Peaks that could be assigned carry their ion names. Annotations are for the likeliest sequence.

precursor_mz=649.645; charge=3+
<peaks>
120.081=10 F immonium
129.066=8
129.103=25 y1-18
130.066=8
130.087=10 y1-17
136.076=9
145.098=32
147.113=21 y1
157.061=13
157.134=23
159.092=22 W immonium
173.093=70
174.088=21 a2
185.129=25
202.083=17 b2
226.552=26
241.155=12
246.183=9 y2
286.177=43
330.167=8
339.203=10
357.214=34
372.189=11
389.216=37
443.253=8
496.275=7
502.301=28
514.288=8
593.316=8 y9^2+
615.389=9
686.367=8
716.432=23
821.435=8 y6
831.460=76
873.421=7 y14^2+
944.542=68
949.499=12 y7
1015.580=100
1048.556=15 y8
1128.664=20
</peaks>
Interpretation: NSGSETWHVQFNQWVK
Estimated confidence: 0.90
Other contenders: none close
Modified residues: none
Formula: C88H123N25O26
Share of listed intensity explained: 20%
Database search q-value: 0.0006
From protein: Beta-glucanase/beta-glucan synthetase (Ferpe_0450, H9UAP7)
Residues: 284-299
Protein's organism: Fervidobacterium pennivorans

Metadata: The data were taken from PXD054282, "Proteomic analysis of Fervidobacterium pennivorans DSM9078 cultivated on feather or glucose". The sample was obtained from Fervidobacterium pennivorans DSM 9078. Experimental condition: strain: DSM 9078; genome: CP003260. The digesting enzyme was trypsin. Note that the instrument was Orbitrap Exploris 480.